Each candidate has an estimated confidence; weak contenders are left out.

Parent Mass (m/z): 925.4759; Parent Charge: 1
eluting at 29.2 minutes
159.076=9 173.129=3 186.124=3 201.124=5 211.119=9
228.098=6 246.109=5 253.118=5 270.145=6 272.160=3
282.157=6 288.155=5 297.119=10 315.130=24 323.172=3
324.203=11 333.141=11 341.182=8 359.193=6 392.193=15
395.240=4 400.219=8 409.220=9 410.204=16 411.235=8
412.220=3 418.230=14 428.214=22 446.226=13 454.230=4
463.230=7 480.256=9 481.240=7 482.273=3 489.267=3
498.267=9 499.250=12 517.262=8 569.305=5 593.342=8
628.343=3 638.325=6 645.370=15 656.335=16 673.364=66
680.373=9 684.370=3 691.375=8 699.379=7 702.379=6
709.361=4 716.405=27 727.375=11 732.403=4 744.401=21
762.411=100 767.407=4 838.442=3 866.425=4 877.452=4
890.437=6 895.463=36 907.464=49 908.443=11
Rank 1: SASSLARAY
Reliability: 0.99
Other contenders: n/a
Mods: none
Formula: C39H64N12O14
Calculated monoisotopic mass: 924.4665 Da
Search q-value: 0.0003
Organism: Homo sapiens
Observed mass: 924.469 Da
Residues the ladder does not order: none
Matched peaks: y(2) (253.12) | y(3) (409.22) | y(4) (480.26) | y(5) (593.34) | y(6) (680.37) | y(7) (767.41) | y(8) (838.44) | b(2) (159.08) | b(3) (246.11) | b(4) (333.14) | b(5) (446.23) | b(6) (517.26) | b(7) (673.36) | b(8) (744.40) | y(4)-NH3 (463.23) | b(4)-H2O (315.13) | b(5)-H2O (428.21) | b(6)-H2O (499.25) | b(7)-NH3 (656.34) | b(8)-NH3 (727.38) | a(5) (418.23) | a(6) (489.27) | a(7) (645.37) | a(8) (716.41) | precursor-H2O (907.46) | precursor-NH3 (908.44) | internal SL-CO (173.13) | internal SL (201.12) | internal SSL-H2O (270.15) | internal SLA (272.16) | internal SSL (288.16) | internal ASSL (359.19)

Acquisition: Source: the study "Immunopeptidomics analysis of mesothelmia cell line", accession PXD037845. Derived from Homo sapiens. The spectra come from peptides that were not subjected to protease digestion. What were the spectra measured on? Orbitrap Fusion.